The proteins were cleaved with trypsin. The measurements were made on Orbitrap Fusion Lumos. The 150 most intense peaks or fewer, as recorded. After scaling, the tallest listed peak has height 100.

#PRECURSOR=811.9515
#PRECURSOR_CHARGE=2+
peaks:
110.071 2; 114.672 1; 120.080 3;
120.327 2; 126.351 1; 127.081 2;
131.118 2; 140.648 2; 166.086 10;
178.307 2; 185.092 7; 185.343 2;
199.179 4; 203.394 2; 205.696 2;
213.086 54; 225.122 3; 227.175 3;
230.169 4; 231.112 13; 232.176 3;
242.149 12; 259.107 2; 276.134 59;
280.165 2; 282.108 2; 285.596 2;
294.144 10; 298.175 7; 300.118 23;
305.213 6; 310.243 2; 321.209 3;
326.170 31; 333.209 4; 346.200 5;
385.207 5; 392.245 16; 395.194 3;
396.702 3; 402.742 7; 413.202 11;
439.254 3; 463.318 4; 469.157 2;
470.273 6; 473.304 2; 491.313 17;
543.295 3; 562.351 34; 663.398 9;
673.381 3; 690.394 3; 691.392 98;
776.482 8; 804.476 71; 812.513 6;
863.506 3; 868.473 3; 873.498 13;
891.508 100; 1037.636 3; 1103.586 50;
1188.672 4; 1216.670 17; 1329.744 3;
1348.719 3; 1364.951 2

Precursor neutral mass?
The neutral mass is 1621.888 Da, from (m/z − 1.00728) × 2.

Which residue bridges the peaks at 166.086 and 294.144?
The distance between the peaks is 128.058, which fits the residue mass of glutamine (Q), 128.059.

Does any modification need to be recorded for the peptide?
Yes, as follows: a TMTpro tag on the N-terminus.

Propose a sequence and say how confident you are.
(tmtpro)-SVAEISPDLIQF (very strong, 99%)

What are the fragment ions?
166.086 (y1+ +F) | 294.144 (y2+ +Q) | 392.245 (b1+ +(tmtpro)-S) | 491.313 (b2+ +V) | 562.351 (b3+ +A) | 691.392 (b4+ +E) | 804.476 (b5+ +I) | 891.508 (b6+ +S) | 1103.586 (b8+ +PD) | 1216.670 (b9+ +L) | 1329.744 (b10+ +I) | 276.134 (y2-H2O+) | 473.304 (b2-H2O+) | 673.381 (b4-H2O+) | 873.498 (b6-H2O+) | 463.318 (a2+) | 663.398 (a4+) | 776.482 (a5+) | 1188.672 (a9+) | 185.092 (SP internal) | 199.179 (LI-CO internal) | 213.086 (PD internal) | 227.175 (LI internal) | 242.149 (IQ internal) | 280.165 (ISP-H2O internal) | 282.108 (SPD-H2O internal) | 298.175 (ISP internal) | 300.118 (SPD internal) | 326.170 (PDL internal) | 413.202 (ISPD internal) | 439.254 (PDLI internal) | 120.080 (Imm-F) | 305.213 (intact tag)

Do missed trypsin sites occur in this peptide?
None present.

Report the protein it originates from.
2-Hydroxyacid oxidase 2 (Hao2, Q9NYQ2), residues 339 to 350.

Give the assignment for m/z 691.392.
At m/z 691.392: b4+, corresponding to the first 4 residues (SVAE), charge 1+.

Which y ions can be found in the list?
y1 and y2.